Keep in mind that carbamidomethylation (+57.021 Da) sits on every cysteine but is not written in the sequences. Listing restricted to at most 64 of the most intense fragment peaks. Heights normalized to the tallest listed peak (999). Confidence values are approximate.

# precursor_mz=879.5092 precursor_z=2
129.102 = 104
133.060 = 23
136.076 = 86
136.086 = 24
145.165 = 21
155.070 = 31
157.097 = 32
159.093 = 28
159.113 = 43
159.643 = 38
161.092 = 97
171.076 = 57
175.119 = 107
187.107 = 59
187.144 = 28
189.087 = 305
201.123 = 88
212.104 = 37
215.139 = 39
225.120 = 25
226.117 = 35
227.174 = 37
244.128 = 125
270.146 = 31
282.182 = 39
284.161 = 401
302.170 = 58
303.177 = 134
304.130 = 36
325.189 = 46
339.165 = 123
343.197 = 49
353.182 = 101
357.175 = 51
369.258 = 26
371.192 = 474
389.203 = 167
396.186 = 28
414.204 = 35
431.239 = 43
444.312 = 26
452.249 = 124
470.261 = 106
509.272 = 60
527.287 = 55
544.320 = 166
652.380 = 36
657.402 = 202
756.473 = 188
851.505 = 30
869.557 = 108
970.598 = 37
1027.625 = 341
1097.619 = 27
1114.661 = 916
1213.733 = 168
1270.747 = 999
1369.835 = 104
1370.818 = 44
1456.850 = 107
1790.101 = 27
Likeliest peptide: STLSVGVSGTLVLLQGAR
P(correct): 0.99
Other contenders: none
Modifications: none
Error: -0.5 ppm
Intensity explained: 82%
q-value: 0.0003
Order not shown by the fragments: S1-T2, G16-A17
Peak identities:
  175.119 y1
  303.177 y3
  431.239 y4
  544.320 y5
  657.402 y6
  756.473 y7
  869.557 y8
  970.598 y9
  1027.625 y10
  1114.661 y11
  1213.733 y12
  1270.747 y13
  1456.850 y15
  189.087 b2
  302.170 b3
  389.203 b4
  171.076 b2-H2O
  284.161 b3-H2O
  371.192 b4-H2O
  470.261 b5-H2O
  527.287 b6-H2O
  161.092 a2
  129.102 int. VG-CO
  157.097 int. VG
  159.113 int. SV-CO
  187.107 int. SV
  187.144 int. TL-CO
  201.123 int. LS
  215.139 int. TL
  226.117 int. SVG-H2O
  227.174 int. LL
  244.128 int. SVG
  343.197 int. SVGV

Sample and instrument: The origin of the sample is Homo sapiens. Sample details: material: cerebrospinal fluid. Digestion: trypsin. The measurements were made on Q Exactive. Peaks come from MaxQuant's processed lists, in which most multiply charged fragments are given as 1+.